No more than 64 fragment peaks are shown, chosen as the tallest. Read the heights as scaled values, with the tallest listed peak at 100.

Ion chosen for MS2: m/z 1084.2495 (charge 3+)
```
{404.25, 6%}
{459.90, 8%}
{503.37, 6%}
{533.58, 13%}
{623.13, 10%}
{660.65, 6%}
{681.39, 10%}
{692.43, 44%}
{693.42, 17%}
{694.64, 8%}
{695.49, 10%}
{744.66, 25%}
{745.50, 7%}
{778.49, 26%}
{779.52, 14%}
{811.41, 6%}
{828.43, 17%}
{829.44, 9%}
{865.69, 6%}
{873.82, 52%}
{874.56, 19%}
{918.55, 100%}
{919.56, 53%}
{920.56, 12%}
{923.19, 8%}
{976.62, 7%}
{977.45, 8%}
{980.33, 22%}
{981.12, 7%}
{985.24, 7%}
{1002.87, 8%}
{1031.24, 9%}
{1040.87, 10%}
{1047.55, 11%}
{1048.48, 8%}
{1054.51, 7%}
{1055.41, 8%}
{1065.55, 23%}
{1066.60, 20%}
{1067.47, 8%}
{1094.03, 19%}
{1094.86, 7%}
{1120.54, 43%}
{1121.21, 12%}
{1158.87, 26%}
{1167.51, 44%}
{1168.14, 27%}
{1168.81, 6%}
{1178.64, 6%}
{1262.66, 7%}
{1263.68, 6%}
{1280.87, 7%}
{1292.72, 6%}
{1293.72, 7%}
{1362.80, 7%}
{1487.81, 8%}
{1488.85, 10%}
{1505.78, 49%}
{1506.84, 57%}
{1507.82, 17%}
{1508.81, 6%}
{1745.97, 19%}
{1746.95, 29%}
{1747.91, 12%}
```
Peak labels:
ion	m/z
b1	404.25
y6^2+	459.90
b2	503.37
y7^2+	533.58
y4	692.43
y4 isotope	693.42
b14-H2O^2+	744.66
b5	778.49
b5 isotope	779.52
y13^2+	873.82
y6	918.55
y6 isotope	919.56
y14^2+	923.19
b7	976.62
b18^2+	980.33
b8	1047.55
b8 isotope	1048.48
y7	1065.55
y7 isotope	1066.60
b21^2+	1167.51
y8	1178.64
b11	1262.66
b11 isotope	1263.68
y9	1292.72
y23-H2O^2+	1293.72
b14-H2O	1487.81
b14	1505.78
b14 isotope	1506.84
y13	1745.97
Top candidate: [TMTpro]-VVGSMPTAGSAGSVPENLNLFPEPGSK[TMTpro] (99%)
Formula: C131[13C]14H234N32[15N]4O45S
Precursor error: +2.0 ppm
Backbone bonds with an ion: 13 of 26
Protein: Stromal membrane-associated protein 2 (SMAP2, Q8WU79)
Protein positions: 228-254
Taxon: Homo sapiens
Measured neutral mass: 3249.727 Da
Order not shown by the fragments: G3-M5, P6-T7, G9-A11, G12-S13, P15-L18, P22-E23, P24-K27

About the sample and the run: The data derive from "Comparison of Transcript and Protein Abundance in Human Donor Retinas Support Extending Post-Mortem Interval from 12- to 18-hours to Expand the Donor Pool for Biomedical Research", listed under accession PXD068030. The sample under study is from Homo sapiens. Conditions of this sample: material: retina (macular punch inferior to fovea); mixed in multiplex: post-mortem interval 12 h and 18 h, 7 donors; fraction: high pH fraction 30% acetonitrile. Proteins were subjected to digestion with trypsin. MS instrument: Orbitrap Eclipse | fragmentation: CID. Fragment tolerance: 0.5 m/z.